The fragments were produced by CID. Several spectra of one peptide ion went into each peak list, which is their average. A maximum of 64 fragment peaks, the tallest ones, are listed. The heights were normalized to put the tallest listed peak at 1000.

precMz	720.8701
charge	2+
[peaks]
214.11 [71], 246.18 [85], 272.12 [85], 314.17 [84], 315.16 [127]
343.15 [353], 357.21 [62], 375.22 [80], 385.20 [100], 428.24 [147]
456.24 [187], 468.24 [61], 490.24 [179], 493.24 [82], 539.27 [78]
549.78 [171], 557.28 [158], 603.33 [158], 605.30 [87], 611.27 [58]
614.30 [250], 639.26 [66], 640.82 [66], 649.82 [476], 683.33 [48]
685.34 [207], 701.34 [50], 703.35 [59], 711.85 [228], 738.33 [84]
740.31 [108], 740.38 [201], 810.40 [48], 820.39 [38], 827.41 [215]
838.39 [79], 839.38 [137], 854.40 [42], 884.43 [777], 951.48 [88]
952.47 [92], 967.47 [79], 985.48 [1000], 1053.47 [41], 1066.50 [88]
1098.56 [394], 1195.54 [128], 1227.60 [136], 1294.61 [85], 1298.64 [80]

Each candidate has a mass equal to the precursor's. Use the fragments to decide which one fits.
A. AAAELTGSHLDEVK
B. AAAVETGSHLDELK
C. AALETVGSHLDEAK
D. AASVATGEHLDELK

It is A, AAAELTGSHLDEVK. Matched b and y fragment ions: 26 for A, 7 for B, 5 for C and 4 for D.

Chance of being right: 0.99
Interpreted peaks:
b3: 214.11
y2: 246.18
internal-AAE: 272.12
internal-AEL: 314.17
a4: 315.16
b4: 343.15
y3-H2O: 357.21
y3: 375.22
internal-AAEL: 385.20
a5: 428.24
b5: 456.24
y4: 490.24
y9++: 493.24
b6-H2O: 539.27
y10++: 549.78
b6: 557.28
y5: 603.33
y11-H2O++: 605.30
b7: 614.30
y12-H2O++: 640.82
y12++: 649.82
b8-H2O: 683.33
y13++: 685.34
b8: 701.34
p-H2O++: 711.85
y6: 740.38
a9: 810.40
b9-H2O: 820.39
y7: 827.41
b9: 838.39
y8: 884.43
b10: 951.48
b10 M+1: 952.47
y9-H2O: 967.47
y9: 985.48
b11: 1066.50
y10: 1098.56
b12: 1195.54
y11: 1227.60
b13: 1294.61
y12: 1298.64